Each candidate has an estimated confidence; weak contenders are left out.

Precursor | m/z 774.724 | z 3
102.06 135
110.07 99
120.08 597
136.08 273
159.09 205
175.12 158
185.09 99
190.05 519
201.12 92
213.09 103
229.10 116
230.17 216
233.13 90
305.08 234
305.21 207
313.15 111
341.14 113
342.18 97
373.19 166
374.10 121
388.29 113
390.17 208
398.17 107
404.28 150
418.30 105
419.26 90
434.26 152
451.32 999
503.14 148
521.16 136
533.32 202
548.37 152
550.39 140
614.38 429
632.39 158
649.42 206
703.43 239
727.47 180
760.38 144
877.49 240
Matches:
  [Acetyl]-M[Oxidation]DSEIAADYSPMLIIYK[TMTpro] (0.90)
Calculated mass: 2321.1496 Da
Explained intensity: 43%
Cleavages seen: 6 of 16
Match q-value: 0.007
Measured neutral mass: 2321.150 Da
Residues the ladder does not order: S3-E4, I5-I14
Fragment matches:
y1: 451.32
b1: 190.05
y2: 614.38
imm(Y): 136.08
b2: 305.08
tag ion: 305.21
y3: 727.47
b4-H2O: 503.14
b4: 521.16
imm(E): 102.06
b3-H2O: 374.10
int(PML): 342.18

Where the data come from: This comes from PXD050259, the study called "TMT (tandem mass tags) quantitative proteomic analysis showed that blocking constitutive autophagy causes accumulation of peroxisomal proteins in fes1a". Sample origin: Arabidopsis thaliana. Experimental condition: material: seedlings; medium: MS solid medium. Digestion: trypsin. Acquisition details: instrument Q Exactive HF, fragmentation HCD.